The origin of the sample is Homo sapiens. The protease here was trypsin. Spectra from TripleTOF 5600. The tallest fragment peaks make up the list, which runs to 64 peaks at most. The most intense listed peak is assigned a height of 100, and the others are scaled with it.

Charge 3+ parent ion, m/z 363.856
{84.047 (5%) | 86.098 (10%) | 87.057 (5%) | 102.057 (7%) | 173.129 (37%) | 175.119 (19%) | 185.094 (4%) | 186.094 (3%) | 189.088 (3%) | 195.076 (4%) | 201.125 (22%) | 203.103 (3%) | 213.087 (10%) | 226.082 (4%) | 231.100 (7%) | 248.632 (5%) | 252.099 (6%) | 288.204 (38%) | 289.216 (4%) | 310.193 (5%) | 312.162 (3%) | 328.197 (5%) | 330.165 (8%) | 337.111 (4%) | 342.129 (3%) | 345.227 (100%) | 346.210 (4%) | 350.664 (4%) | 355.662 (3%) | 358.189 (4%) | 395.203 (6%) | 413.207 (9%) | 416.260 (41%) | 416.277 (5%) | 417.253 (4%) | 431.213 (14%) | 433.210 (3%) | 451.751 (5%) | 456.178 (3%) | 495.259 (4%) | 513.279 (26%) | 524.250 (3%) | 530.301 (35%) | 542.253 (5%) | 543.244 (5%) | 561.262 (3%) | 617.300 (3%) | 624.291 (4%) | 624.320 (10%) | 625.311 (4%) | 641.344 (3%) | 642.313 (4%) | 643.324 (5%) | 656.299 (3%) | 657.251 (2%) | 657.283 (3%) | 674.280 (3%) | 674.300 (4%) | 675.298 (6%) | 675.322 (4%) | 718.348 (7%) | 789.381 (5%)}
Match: SLETENAGLR
How sure: confident
Alternatives: none in contention
PTMs: none
Calculated mass: 1088.5462 Da
Bond coverage: 8 of 9
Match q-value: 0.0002
Source protein: Prelamin-A/C (LMNA, P02545)
Order taken from the database: S1-L2
Fragment matches:
{84.047 (5%) (unknown) | 86.098 (10%) (immonium L/I) | 87.057 (5%) (immonium N) | 102.057 (7%) (unknown) | 173.129 (37%) (a2) | 175.119 (19%) (y1) | 185.094 (4%) (unknown) | 186.094 (3%) (unknown) | 189.088 (3%) (unknown) | 195.076 (4%) (unknown) | 201.125 (22%) (b2) | 203.103 (3%) (int ET-28) | 213.087 (10%) (int ET-18) | 226.082 (4%) (unknown) | 231.100 (7%) (int ET) | 248.632 (5%) (unknown) | 252.099 (6%) (unknown) | 288.204 (38%) (y2) | 289.216 (4%) (unknown) | 310.193 (5%) (unknown) | 312.162 (3%) (unknown) | 328.197 (5%) (y3-17) | 330.165 (8%) (b3) | 337.111 (4%) (unknown) | 342.129 (3%) (unknown) | 345.227 (100%) (y3) | 346.210 (4%) (unknown) | 350.664 (4%) (unknown) | 355.662 (3%) (unknown) | 358.189 (4%) (unknown) | 395.203 (6%) (unknown) | 413.207 (9%) (b4-18) | 416.260 (41%) (y4) | 416.277 (5%) (unknown) | 417.253 (4%) (unknown) | 431.213 (14%) (b4) | 433.210 (3%) (unknown) | 451.751 (5%) (unknown) | 456.178 (3%) (unknown) | 495.259 (4%) (unknown) | 513.279 (26%) (y5-17) | 524.250 (3%) (unknown) | 530.301 (35%) (y5) | 542.253 (5%) (b5-18) | 543.244 (5%) (unknown) | 561.262 (3%) (unknown) | 617.300 (3%) (unknown) | 624.291 (4%) (unknown) | 624.320 (10%) (unknown) | 625.311 (4%) (unknown) | 641.344 (3%) (y6-18) | 642.313 (4%) (y6-17) | 643.324 (5%) (unknown) | 656.299 (3%) (b6-18) | 657.251 (2%) (unknown) | 657.283 (3%) (b6-17) | 674.280 (3%) (unknown) | 674.300 (4%) (b6) | 675.298 (6%) (unknown) | 675.322 (4%) (unknown) | 718.348 (7%) (unknown) | 789.381 (5%) (unknown)}